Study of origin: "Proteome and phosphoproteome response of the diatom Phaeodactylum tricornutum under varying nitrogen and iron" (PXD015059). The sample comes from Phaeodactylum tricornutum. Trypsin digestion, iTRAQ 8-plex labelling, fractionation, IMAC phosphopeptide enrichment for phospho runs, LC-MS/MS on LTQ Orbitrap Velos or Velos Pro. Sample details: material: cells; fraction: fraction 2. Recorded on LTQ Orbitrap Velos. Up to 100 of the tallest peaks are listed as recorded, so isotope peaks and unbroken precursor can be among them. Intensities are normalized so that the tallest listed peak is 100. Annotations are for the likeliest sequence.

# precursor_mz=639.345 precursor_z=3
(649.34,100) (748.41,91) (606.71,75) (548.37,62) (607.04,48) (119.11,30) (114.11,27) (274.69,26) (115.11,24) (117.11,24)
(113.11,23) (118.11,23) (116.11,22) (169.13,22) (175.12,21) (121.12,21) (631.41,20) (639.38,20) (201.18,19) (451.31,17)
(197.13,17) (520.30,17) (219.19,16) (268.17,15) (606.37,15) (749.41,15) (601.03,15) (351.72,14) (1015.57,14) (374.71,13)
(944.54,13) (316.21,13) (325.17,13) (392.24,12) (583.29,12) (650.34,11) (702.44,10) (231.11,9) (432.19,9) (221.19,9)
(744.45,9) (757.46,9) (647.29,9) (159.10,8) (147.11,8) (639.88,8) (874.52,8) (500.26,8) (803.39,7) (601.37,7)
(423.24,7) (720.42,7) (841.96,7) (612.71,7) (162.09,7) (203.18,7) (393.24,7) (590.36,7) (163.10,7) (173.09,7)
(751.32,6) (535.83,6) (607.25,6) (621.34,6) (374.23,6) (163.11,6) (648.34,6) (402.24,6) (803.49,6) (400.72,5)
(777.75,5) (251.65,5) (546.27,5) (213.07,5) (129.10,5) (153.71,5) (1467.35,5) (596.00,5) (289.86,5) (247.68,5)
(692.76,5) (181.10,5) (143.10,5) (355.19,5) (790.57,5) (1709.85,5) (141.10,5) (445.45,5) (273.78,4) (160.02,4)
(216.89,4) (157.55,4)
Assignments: b3 (649.34), b4 (748.41), y2 (548.37), tag reporter (119.11), tag reporter (114.11), y2^2 (274.69), tag reporter (115.11), tag reporter (117.11), tag reporter (113.11), tag reporter (118.11), tag reporter (116.11), internal VP-CO (169.13), tag reporter (121.12), y3-H3PO4 (631.41), y1 (451.31), internal VP (197.13), b2 (520.30), internal PVA (268.17), b4 iso1 (749.41), y4-H3PO4^2 (351.72), b7 (1015.57), y3-H3PO4^2 (316.21), b1 (392.24), b3 iso1 (650.34), y4-H3PO4 (702.44), y6-H3PO4 (874.52), y9^3 (423.24), a4 (720.42), b1 iso1 (393.24), internal AT (173.09), y8-H3PO4^2 (535.83), y5-H3PO4^2 (402.24), y5-H3PO4 (803.49)
Possible identities:
1) [+304.2054]-SQEVPVATAT[+79.9663]PK[+304.2054] (confidence 0.99)
Elemental formula: C67[13C]14H139N20[15N]2O28P
Share of listed intensity explained: 56%
Cleavages seen: 7 of 11
Stretches of unproven order: P5-A7, T8-T10